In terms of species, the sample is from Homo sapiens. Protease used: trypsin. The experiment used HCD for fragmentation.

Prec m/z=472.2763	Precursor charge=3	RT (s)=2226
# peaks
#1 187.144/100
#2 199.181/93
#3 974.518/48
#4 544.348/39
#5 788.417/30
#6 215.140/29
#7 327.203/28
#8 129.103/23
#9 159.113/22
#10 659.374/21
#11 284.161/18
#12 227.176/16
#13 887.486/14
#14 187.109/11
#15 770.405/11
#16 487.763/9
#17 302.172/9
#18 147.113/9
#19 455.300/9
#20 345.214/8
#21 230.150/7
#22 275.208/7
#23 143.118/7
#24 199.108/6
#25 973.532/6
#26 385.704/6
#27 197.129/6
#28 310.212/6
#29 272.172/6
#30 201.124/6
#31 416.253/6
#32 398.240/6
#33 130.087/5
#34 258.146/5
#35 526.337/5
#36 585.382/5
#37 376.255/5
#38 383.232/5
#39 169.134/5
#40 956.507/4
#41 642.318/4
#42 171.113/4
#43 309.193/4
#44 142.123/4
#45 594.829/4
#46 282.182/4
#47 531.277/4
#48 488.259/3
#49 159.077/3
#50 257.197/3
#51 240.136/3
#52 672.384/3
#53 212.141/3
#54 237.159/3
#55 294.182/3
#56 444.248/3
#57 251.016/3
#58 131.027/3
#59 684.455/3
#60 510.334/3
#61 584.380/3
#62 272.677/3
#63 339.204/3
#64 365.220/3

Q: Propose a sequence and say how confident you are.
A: {"LITLSVQ(+0.98)DAPTKK": "99%"}

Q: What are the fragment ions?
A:
147.113 y1
275.208 y2
376.255 y3
237.159 y4++
544.348 y5
272.677 y5++
659.374 y6
788.417 y7
887.486 y8
444.248 y8++
974.518 y9
487.763 y9++
594.829 y11++
227.176 b2
129.103 y1-H2O
130.087 y1-NH3
257.197 y2-H2O
455.300 y4-H2O
526.337 y5-H2O
770.405 y7-H2O
385.704 y7-H2O++
956.507 y9-H2O
310.212 b3-H2O
510.334 b5-H2O
199.181 a2
159.113 int SV-CO
171.113 int PT-CO
187.109 int SV
187.144 int IT-CO
197.129 int IT-H2O
199.108 int PT
201.124 int LS
212.141 int TK-H2O
215.140 int IT
230.150 int TK
284.161 int TLS-H2O
302.172 int TLS
309.193 int PTK-H2O
327.203 int PTK
398.240 int APTK